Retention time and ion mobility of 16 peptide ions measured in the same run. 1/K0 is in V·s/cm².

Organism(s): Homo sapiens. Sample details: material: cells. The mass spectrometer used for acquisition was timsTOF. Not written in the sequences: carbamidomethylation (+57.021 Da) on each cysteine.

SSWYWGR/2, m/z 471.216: 40.8 min, 1/K0 0.808
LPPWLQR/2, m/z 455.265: 46.6 min, 1/K0 0.797
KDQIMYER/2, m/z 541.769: 10.8 min, 1/K0 0.886
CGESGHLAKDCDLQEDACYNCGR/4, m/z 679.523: 17.5 min, 1/K0 0.925
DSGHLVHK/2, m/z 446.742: 5.1 min, 1/K0 0.795
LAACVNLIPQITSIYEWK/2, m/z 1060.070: 85.1 min, 1/K0 1.219
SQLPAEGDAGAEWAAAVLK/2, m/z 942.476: 68.3 min, 1/K0 1.150
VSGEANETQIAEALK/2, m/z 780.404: 37.2 min, 1/K0 1.052
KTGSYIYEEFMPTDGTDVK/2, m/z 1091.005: 54.3 min, 1/K0 1.230
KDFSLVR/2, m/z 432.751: 19.4 min, 1/K0 0.810
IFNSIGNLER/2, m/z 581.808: 41.7 min, 1/K0 0.902
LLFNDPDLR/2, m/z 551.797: 51.7 min, 1/K0 0.898
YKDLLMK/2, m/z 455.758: 20.6 min, 1/K0 0.824
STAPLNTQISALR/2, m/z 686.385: 40.9 min, 1/K0 0.983
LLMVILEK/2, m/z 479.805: 61.0 min, 1/K0 0.845
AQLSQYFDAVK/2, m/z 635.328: 49.4 min, 1/K0 0.978